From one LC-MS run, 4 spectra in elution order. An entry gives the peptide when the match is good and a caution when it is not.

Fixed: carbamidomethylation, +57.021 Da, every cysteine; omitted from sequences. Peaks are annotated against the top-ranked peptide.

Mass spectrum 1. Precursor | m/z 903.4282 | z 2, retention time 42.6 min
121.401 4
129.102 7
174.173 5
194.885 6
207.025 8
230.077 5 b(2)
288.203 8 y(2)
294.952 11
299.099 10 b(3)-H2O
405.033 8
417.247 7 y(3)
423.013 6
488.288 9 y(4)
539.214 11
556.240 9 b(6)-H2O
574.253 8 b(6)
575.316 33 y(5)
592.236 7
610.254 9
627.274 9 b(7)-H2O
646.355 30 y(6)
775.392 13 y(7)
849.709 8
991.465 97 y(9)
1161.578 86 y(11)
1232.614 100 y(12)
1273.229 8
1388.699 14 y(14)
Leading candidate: N(deam)NSTGVAGLSEEASAELR
Assignment confidence: fair, 70%
Close rivals: NN(deam)STGVAGLSEEASAELR - speculative, 25%

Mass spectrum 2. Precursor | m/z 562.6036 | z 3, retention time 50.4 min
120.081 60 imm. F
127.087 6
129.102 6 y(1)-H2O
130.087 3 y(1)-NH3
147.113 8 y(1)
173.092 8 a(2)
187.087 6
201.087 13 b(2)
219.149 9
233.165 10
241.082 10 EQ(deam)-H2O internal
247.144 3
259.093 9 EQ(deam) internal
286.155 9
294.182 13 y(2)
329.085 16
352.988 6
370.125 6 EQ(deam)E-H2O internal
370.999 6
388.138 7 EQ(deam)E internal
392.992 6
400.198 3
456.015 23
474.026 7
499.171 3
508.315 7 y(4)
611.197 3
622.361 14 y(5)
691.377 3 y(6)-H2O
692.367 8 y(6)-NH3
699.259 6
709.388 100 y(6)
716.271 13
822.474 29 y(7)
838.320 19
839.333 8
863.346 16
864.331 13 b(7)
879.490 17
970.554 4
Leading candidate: AEQ(deam)EEEFISNTLFK
Assignment confidence: fair, 65%
Close rivals: AEQEEEFISNTLFK selected as M+1 - speculative, 30%

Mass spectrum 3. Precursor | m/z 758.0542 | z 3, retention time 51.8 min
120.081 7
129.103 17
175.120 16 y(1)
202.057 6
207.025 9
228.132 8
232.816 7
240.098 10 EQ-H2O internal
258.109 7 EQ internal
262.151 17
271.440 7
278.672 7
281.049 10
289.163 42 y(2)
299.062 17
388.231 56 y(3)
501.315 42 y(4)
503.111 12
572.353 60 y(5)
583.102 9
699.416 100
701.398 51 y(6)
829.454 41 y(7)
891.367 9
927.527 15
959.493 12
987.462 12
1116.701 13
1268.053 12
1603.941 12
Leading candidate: EKIDLENTLEQEQEALVNR selected as M+1
Assignment confidence: good, 90%

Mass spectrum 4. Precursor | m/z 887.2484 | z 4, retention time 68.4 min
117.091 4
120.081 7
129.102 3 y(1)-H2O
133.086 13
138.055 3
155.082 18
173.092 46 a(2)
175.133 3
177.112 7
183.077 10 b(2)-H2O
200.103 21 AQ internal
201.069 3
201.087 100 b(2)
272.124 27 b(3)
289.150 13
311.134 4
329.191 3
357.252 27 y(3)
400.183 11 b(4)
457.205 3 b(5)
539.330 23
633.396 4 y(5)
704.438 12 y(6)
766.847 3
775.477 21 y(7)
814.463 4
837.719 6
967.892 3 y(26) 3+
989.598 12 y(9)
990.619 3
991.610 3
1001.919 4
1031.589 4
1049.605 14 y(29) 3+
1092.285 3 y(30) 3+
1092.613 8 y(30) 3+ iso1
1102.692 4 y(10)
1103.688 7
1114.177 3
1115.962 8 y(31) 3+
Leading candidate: AEAQGSTTLLVSYRHGHVHLSAKITIAAYLPLK
Assignment confidence: good, 90%

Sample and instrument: Derived from Homo sapiens. Peptides were generated by digestion with trypsin. Note that fragmentation was by HCD.